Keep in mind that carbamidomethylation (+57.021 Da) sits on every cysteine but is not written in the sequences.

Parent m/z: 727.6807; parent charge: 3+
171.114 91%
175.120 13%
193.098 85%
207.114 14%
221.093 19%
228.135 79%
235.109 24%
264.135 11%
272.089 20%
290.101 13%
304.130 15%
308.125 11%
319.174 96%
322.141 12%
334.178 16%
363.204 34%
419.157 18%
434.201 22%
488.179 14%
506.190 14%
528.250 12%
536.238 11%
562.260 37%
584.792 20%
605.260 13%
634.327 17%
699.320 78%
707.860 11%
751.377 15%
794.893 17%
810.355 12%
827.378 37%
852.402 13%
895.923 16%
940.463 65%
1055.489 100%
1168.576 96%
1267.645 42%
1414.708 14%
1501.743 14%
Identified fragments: [(171.114, "b2"), (175.120, "y1"), (193.098, "internal GY-CO"), (207.114, "internal SF-CO"), (221.093, "internal GY"), (228.135, "b3"), (235.109, "internal SF"), (272.089, "internal SN[+0.9840]S-H2O"), (290.101, "internal SN[+0.9840]S"), (304.130, "internal SSF-H2O"), (308.125, "internal GYS"), (319.174, "y3"), (322.141, "internal SSF"), (334.178, "internal SFV"), (434.201, "y4"), (528.250, "y9²⁺"), (562.260, "y5"), (584.792, "y10²⁺"), (634.327, "y11²⁺"), (699.320, "y6"), (707.860, "y12²⁺"), (751.377, "y13²⁺"), (794.893, "y14²⁺"), (810.355, "y7-NH3"), (827.378, "y7"), (852.402, "y15²⁺"), (895.923, "y16²⁺"), (940.463, "y8"), (1055.489, "y9"), (1168.576, "y10"), (1267.645, "y11"), (1414.708, "y12"), (1501.743, "y13")]
Call: VAGYSN[+0.9840]SSFVIDLQHQDGSR
Match confidence: 99%
Modified residues: deamidation on N6
Calculated mass: 2180.0134 Da
Backbone bonds with an ion: 17 of 19
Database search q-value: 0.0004
Observed mass: 2180.020 Da
Stretches of unproven order: V1-A2, G18-S19

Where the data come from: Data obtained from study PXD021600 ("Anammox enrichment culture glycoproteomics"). Organisms in this study: Candidatus Kuenenia stuttgartensis and Candidatus Brocadia sapporoensis. Sample conditions: material: enrichment culture biomass. The proteins were cleaved with trypsin. MS/MS on Q Exactive, fragmentation by HCD.